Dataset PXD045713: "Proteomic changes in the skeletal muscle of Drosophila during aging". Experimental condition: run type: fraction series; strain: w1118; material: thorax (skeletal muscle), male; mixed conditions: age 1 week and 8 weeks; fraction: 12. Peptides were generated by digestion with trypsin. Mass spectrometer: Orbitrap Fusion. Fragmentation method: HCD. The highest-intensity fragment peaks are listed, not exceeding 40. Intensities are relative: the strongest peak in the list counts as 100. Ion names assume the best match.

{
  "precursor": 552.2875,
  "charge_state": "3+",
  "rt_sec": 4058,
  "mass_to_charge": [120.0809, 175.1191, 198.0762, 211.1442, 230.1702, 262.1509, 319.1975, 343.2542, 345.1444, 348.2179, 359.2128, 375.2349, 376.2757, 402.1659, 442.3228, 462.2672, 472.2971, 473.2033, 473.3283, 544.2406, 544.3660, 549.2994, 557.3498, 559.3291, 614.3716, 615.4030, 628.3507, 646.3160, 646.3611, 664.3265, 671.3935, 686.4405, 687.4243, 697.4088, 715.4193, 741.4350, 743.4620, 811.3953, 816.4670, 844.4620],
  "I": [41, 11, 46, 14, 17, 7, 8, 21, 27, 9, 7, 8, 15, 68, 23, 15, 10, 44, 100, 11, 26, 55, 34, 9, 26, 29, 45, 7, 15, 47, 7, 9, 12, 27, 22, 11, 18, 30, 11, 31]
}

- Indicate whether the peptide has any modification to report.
  Yes, it carries a TMT 6/10/11-plex tag on the N-terminus.

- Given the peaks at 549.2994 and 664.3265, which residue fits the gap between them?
  The interval measures 115.0271 and matches aspartate (D), residue mass 115.0269.

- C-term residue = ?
  Arginine [R].

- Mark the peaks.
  {"175.1191": "y1 +R", "262.1509": "y2 +S", "375.2349": "y3 +L", "462.2672": "y4 +S", "549.2994": "y5 +S", "664.3265": "y6 +D", "811.3953": "y7 +F", "343.2542": "b1 +(+229.16)-L", "442.3228": "b2 +V", "557.3498": "b3 +D", "614.3716": "b4 +G", "715.4193": "b5 +T", "844.4620": "b6 +E", "646.3160": "y6-H2O", "697.4088": "b5-H2O", "687.4243": "a5", "816.4670": "a6", "120.0809": "imm. F", "230.1702": "tag ion"}

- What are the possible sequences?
  (+229.16)-LVDGTEFDSSLSR (confidence 99%)